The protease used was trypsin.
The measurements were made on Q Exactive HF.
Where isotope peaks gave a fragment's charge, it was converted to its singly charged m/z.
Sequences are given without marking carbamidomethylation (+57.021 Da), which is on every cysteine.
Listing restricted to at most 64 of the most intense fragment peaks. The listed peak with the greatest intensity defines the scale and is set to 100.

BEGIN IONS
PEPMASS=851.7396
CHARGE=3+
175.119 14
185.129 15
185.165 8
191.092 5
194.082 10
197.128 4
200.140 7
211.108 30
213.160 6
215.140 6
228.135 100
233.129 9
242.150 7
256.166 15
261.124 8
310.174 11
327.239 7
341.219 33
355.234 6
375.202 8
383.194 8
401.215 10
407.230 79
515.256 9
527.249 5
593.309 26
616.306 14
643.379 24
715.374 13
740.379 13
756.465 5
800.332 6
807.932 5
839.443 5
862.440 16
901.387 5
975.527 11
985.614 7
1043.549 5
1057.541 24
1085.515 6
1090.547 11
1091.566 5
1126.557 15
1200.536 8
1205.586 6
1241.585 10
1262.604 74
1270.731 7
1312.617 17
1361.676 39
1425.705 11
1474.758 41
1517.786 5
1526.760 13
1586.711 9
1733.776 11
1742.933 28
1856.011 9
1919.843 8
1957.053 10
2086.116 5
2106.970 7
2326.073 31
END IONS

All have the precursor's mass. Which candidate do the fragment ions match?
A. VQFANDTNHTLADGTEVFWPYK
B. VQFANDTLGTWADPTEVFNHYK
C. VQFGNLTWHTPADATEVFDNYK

A. Match counts for b and y ions: 13 for A, 5 for B and 4 for C.

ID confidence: 99%
Peak labels: {"200.140": "a2", "211.108": "b2-NH3", "228.135": "b2", "310.174": "y2", "375.202": "b3", "407.230": "y3", "593.309": "y4", "740.379": "y5", "839.443": "y6", "1126.557": "y9", "1241.585": "b11", "1312.617": "b12", "1425.705": "y12", "1526.760": "y13", "2326.073": "y20"}